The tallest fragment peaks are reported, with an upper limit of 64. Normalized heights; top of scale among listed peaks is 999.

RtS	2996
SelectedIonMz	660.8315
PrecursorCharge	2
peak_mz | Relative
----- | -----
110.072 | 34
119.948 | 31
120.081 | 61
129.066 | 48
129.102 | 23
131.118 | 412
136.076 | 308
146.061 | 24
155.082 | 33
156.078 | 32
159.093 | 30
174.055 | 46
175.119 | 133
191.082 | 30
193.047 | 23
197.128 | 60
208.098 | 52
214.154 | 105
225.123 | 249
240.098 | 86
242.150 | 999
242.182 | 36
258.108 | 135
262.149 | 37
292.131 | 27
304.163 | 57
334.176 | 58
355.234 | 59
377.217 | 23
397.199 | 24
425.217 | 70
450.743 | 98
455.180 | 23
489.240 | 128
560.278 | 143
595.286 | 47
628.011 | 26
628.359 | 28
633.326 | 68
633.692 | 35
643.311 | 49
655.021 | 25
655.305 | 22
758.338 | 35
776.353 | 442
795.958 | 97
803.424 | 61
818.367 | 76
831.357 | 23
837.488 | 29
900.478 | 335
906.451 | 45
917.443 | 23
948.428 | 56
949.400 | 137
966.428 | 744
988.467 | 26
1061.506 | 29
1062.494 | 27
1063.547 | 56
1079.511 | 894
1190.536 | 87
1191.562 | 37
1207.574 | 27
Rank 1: LQIW[Trp->Kynurenin]DTAGQER
Probability: 40%
Runners-up: IQIW[Trp->Kynurenin]DTAGQER [40%]
Leucine and isoleucine cannot be told apart here.
Marked peaks (first sequence): 242.150 b2 | 1079.511 y9 | 966.428 y8 | 776.353 y7 | 225.123 b2-17 | 560.278 y5 | 949.400 y8-17 | 258.108 QE internal | 175.119 y1 | 489.240 y4 | 214.154 a2 | 1190.536 y10-17 | 240.098 QE-18 internal | 355.234 b3 | 304.163 y2 | 643.311 b5-17 | 129.066 AG internal | 595.286 y10-18(2+) | 758.338 y7-18 | 159.093 Imm-W | 1061.506 y9-18 | 1062.494 y9-17 | 1207.574 y10

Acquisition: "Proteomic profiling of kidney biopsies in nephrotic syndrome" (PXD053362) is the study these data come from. The sample comes from Homo sapiens. The sample: material: laser-microdissected kidney biopsy tissue (FFPE); clinical group: idiopathic nephrotic syndrome. Enzymatic digestion was performed using trypsin. Instrument used: Orbitrap Exploris 480. Fragmentation used: HCD.